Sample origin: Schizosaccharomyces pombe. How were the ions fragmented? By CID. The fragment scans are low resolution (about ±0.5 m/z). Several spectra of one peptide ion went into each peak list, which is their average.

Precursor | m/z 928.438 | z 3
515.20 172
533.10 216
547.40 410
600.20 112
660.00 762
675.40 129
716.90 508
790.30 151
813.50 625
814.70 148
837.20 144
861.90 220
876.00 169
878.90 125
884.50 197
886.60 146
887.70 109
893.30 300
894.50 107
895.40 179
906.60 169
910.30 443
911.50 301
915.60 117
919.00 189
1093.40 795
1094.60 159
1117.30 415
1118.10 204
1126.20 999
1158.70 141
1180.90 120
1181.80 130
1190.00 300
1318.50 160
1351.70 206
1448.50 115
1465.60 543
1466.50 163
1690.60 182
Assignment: TGFVQPQQNGFFNPQPTGYM(+15.99)QPQR
Reliability: highly likely, 90%
Mods: oxidation on M20; Calculated mass: 2782.2922 Da; Share of listed intensity explained: 57%; Protein's organism: Schizosaccharomyces pombe; Order not fixed by the main ion series: T1-V4, P6-F11, P14-Q15, P16-T17, G18-Y19, M20-R24
Fragment matches: 675.40 y5 | 895.40 y7 | 1093.40 y9 | 547.40 y9^2 | 1318.50 y11 | 660.00 y11^2 | 716.90 y12^2 | 790.30 y13^2 | 1126.20 y19^2 | 1190.00 y20^2 | 533.10 b5 | 1351.70 b12 | 1465.60 b13 | 1690.60 b15 | 1180.90 y20-H2O^2 | 515.20 b5-H2O | 1094.60 y9 isotope | 1466.50 b13 isotope